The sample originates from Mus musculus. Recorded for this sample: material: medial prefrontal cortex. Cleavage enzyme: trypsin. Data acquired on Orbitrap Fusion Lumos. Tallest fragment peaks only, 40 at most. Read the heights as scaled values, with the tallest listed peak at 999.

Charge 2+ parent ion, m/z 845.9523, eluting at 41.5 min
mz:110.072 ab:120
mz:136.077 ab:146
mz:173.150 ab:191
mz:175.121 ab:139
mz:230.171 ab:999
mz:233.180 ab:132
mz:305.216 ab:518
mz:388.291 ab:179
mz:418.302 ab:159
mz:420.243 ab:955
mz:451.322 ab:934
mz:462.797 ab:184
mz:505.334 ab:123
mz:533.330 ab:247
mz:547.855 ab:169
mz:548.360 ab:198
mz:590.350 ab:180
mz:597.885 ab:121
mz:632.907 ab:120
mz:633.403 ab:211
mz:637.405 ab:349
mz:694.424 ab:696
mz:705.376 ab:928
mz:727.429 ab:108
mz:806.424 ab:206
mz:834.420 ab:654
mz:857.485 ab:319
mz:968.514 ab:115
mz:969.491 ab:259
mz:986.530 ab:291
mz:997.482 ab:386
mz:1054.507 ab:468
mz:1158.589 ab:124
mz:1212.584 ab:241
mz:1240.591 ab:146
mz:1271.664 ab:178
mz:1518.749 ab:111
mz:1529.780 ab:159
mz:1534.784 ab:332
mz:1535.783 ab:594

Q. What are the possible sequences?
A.
1) [TMTpro]-DLGDEYGWK[TMTpro] | almost certain

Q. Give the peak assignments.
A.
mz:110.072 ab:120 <none>
mz:136.077 ab:146 <imm. Y>
mz:173.150 ab:191 <none>
mz:175.121 ab:139 <none>
mz:230.171 ab:999 <none>
mz:233.180 ab:132 <none>
mz:305.216 ab:518 <cleaved tag>
mz:388.291 ab:179 <none>
mz:418.302 ab:159 <none>
mz:420.243 ab:955 <b(1)>
mz:451.322 ab:934 <y(1)>
mz:462.797 ab:184 <none>
mz:505.334 ab:123 <a(2)>
mz:533.330 ab:247 <b(2)>
mz:547.855 ab:169 <none>
mz:548.360 ab:198 <none>
mz:590.350 ab:180 <b(3)>
mz:597.885 ab:121 <none>
mz:632.907 ab:120 <none>
mz:633.403 ab:211 <none>
mz:637.405 ab:349 <y(2)>
mz:694.424 ab:696 <y(3)>
mz:705.376 ab:928 <b(4)>
mz:727.429 ab:108 <none>
mz:806.424 ab:206 <a(5)>
mz:834.420 ab:654 <b(5)>
mz:857.485 ab:319 <y(4)>
mz:968.514 ab:115 <y(5)-H2O>
mz:969.491 ab:259 <a(6)>
mz:986.530 ab:291 <y(5)>
mz:997.482 ab:386 <b(6)>
mz:1054.507 ab:468 <b(7)>
mz:1158.589 ab:124 <y(7)>
mz:1212.584 ab:241 <a(8)>
mz:1240.591 ab:146 <b(8)>
mz:1271.664 ab:178 <y(8)>
mz:1518.749 ab:111 <none>
mz:1529.780 ab:159 <none>
mz:1534.784 ab:332 <none>
mz:1535.783 ab:594 <none>

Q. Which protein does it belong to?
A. Transmembrane 9 superfamily member 3 (Tm9sf3, Q9ET30), residues 265 to 273.

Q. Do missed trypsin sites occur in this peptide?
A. There are none.